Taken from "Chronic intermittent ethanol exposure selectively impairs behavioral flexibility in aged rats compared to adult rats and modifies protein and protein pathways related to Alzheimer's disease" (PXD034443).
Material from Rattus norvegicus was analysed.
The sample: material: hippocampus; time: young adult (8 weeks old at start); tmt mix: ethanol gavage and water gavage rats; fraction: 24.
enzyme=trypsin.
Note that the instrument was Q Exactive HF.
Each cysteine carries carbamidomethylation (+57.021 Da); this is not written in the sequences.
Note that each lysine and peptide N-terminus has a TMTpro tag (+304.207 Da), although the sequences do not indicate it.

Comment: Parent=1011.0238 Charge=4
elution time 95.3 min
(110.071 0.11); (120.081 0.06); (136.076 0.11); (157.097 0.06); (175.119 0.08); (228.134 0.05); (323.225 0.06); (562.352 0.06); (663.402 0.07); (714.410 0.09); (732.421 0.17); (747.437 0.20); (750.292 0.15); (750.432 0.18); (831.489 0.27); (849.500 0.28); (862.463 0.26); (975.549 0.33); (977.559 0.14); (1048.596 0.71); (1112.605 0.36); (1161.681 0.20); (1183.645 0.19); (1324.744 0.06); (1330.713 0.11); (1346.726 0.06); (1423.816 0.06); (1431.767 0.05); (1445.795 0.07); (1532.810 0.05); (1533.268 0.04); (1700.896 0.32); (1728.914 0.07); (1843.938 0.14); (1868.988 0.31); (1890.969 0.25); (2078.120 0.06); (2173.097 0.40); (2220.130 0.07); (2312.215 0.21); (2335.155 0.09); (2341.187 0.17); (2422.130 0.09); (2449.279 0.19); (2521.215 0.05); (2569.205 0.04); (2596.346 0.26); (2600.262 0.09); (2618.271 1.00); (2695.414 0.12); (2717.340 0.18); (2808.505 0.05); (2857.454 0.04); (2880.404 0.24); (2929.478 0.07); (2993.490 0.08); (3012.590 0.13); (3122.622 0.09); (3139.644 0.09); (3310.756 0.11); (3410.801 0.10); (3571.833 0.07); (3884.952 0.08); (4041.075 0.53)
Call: GSITSVQAIYVPADDLTDPAPATTFAHLDATTVLSR, carrying a sodium ion in place of a proton (+21.982 Da) at an undetermined site, strong
Observed mass: 4040.066 Da
Interpreted peaks: 2618.27 is y25 | 1048.60 is b8 | 4041.08 is prec | 2173.10 is b18 | 1112.61 is y10 | 975.55 is y9 | 1700.90 is y16 | 1868.99 is y18 | 849.50 is b6 | 831.49 is b6-H2O | 862.46 is y8 | 2880.40 is y27 | 747.44 is y7 | 1161.68 is b9 | 1183.65 is y11 | 750.43 is b5 | 2717.34 is y26 | 2341.19 is b20 | 732.42 is b5-H2O | 977.56 is b7 | 110.07 is immonium H | 1330.71 is y12 | 136.08 is immonium Y | 2600.26 is y25-H2O | 2335.16 is y22 | 2993.49 is y28 | 175.12 is y1 | 2929.48 is b26 | 2220.13 is y21 | 663.40 is b4 | 562.35 is b3 | 1423.82 is b11 | 120.08 is immonium F | 1324.74 is b10 | 1431.77 is y13 | 228.13 is internal-VQ | 2521.22 is y24 | 1532.81 is y14